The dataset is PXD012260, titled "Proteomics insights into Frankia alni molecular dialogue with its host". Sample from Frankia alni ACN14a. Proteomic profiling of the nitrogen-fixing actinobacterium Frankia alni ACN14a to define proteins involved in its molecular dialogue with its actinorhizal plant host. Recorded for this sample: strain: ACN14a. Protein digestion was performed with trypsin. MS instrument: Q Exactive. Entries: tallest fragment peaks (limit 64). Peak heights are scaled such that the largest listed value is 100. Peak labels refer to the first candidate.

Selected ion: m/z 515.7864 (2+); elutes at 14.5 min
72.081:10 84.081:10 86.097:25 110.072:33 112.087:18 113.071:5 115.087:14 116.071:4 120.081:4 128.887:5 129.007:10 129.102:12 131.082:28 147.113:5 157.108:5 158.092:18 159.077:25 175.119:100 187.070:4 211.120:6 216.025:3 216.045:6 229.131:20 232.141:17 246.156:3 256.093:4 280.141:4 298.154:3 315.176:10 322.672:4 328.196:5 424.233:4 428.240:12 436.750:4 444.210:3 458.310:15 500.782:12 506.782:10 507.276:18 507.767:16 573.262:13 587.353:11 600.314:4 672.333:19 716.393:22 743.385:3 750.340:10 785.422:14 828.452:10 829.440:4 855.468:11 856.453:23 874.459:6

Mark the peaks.
175.119  y_1
131.082  a_2
159.077  b_2
86.097  L/I immonium
856.453  b_8
716.393  y_6
229.131  y_2-17
672.333  b_6
158.092  y_1-17
507.276  prec-17^2
112.087  R-17 immonium
458.310  y_4
785.422  b_7
573.262  b_5
428.240  y_7-17^2
587.353  y_5
855.468  y_7-17
506.782  prec-18^2
315.176  b_3
72.081  V immonium
828.452  a_8
157.108  y_1-18
436.750  y_7^2
298.154  b_3-17
246.156  y_2

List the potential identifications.
SAREEVLAR, probability 99%

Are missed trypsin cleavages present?
The peptide has 1, after R3.

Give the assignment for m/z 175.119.
Identity of m/z 175.119: y_1 - the last residue (R), charge 1+.